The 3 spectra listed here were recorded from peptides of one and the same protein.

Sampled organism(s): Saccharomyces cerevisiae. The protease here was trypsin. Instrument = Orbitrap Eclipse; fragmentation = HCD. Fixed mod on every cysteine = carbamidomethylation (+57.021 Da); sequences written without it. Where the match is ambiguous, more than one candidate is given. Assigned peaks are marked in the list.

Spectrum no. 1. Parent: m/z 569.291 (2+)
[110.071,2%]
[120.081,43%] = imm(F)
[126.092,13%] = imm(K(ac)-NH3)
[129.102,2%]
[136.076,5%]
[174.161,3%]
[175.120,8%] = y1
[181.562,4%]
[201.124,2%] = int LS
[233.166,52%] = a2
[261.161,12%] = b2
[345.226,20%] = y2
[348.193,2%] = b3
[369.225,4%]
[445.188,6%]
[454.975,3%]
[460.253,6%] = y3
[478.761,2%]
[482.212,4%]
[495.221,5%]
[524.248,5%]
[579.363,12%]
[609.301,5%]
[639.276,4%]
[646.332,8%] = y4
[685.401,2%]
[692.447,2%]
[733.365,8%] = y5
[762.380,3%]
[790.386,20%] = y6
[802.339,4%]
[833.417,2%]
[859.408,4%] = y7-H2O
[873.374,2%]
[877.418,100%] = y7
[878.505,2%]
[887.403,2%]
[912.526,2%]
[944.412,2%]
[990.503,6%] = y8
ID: FLSGSWDK(ac)R
Confidence: near certain, 99%
Alternative assignments: none found

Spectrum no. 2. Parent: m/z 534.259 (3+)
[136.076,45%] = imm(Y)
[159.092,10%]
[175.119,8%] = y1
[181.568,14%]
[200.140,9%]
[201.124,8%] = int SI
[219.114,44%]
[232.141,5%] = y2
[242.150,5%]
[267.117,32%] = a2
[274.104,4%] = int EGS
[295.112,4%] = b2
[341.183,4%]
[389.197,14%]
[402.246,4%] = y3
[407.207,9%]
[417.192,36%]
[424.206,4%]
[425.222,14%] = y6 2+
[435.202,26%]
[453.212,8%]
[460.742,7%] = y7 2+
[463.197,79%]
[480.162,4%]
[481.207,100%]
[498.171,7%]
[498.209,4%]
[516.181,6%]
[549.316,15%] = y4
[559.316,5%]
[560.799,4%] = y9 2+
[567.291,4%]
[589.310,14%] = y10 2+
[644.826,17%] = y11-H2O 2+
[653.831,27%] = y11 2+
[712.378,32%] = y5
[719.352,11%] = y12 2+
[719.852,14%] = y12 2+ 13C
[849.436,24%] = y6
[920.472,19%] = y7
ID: YMEGSIAHYFK(ac)GR
Confidence: near certain, 99%
Alternative assignments: none found

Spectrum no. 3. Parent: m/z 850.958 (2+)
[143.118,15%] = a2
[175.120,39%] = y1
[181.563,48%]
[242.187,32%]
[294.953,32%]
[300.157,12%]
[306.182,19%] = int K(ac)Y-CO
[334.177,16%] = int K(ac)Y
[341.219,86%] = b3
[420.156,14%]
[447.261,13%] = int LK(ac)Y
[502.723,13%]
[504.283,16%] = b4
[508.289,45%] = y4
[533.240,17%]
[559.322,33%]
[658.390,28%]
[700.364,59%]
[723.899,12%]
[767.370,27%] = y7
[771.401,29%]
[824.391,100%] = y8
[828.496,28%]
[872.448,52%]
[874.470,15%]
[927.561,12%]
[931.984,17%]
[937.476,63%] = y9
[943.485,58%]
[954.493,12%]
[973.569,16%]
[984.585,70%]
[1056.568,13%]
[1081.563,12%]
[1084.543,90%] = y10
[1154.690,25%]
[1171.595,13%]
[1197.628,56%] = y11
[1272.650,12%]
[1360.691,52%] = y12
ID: GLK(ac)YLFLGGSDGYIR
Confidence: near certain, 98%
Alternative assignments: none found

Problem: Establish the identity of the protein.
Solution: SAGA complex subunit SPT8 (SPT8, P38915).

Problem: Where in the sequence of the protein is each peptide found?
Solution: GLKYLFLGGSDGYIR (186-200), YMEGSIAHYFKGR (291-303), FLSGSWDKR (322-330).

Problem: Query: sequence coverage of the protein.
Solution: Coverage 6% (37/602 residues).